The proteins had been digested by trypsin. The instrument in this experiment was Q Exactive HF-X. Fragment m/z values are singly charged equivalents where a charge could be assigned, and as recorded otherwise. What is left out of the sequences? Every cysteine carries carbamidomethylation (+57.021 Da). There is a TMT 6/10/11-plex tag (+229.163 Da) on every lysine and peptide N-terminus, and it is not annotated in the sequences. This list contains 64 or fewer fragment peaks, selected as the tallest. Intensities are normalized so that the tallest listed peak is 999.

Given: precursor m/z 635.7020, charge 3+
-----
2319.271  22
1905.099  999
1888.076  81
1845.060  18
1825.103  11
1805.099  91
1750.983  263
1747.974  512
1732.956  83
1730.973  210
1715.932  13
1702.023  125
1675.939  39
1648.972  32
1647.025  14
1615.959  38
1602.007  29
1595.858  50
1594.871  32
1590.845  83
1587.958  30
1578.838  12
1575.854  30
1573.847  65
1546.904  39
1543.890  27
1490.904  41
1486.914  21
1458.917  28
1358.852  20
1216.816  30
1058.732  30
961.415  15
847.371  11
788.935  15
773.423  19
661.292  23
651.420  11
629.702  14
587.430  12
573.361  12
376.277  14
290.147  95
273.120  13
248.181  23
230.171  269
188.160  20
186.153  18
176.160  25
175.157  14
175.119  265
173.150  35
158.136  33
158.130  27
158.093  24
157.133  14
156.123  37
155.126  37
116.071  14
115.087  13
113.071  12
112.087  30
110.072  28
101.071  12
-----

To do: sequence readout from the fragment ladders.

For precursor m/z 635.7020 and charge 3+: neutral mass 1904.084 Da.

Beginning at water plus a proton (19.018), read the y ions from the C-terminus:
y1 175.119: +156.101 = R
y2 290.147: +115.028 = D
y 661.292: +371.145 = a gap (residues unknown)
y 847.371: +186.079 = W
y 961.415: +114.044 = N
MH+ - last y ion: 943.68 = maybe K(+229.16) + K(+229.16), after taking off the terminal +229.16

b ions in order from the N-terminus, measured from a proton (1.007):
b1 587.430: +586.423 = K(+229.16) with the terminal +229.16
b3 1058.732: +471.302 = a gap consistent with K(+229.16) + N
b 1358.852: +300.120 = a gap consistent with H + Y, or N + W
b 1486.914: +128.062 = Q
b 1615.959: +129.045 = E
b 1730.973: +115.014 = D
MH+ less water exceeds the last b ion by 156.11, corresponding to R

The complement of y 961.415 lies 357.25 from b 587.430: K(+229.16)
The complement of y 661.292 lies 114.05 from b 1358.852: maybe N, or G + G

So far the sequence reads KKNW[gap 114.05]QEDR, with masses in place of the unread parts.

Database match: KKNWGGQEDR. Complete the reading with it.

The gap of 114.05 is GG, calculated 114.043.
Whole peptide: calculated 1904.084 Da, measured 1904.084.

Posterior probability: 99%
Fragment ions: 101.071: imm(Q) | 112.087: imm(R-NH3) | 158.093: y1-NH3 | 175.119: y1 | 230.171: whole tag | 273.120: y2-NH3 | 290.147: y2 | 587.430: b1 | 629.702: parent-H2O³⁺ | 651.420: b5²⁺ | 661.292: y6 | 847.371: y7 | 961.415: y8 | 1058.732: b3 | 1358.852: b6 | 1458.917: a7 | 1486.914: b7 | 1587.958: a8 | 1615.959: b8 | 1730.973: b9 | 1905.099: parent